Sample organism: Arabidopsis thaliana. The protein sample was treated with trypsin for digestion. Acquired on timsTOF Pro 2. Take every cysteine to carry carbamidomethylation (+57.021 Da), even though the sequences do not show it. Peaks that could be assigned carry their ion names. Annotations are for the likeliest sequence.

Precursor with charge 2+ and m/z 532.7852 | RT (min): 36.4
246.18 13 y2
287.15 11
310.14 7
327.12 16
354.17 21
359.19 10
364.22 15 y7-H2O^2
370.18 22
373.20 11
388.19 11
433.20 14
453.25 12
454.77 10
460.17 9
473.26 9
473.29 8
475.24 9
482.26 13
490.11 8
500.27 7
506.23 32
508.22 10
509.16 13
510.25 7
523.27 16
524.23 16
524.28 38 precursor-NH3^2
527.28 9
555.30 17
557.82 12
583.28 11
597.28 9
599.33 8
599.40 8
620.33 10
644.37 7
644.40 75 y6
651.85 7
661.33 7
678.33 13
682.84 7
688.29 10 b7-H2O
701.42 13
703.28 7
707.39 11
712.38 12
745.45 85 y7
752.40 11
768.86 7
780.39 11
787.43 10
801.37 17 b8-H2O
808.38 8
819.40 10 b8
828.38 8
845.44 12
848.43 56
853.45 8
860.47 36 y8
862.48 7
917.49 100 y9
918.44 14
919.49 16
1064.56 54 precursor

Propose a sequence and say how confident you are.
{"FGDTN(+0.98)GILVK": "95%"}

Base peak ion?
m/z 917.49 is identified as y9, representing the last 9 residues (GDTNGILVK), charge 1+.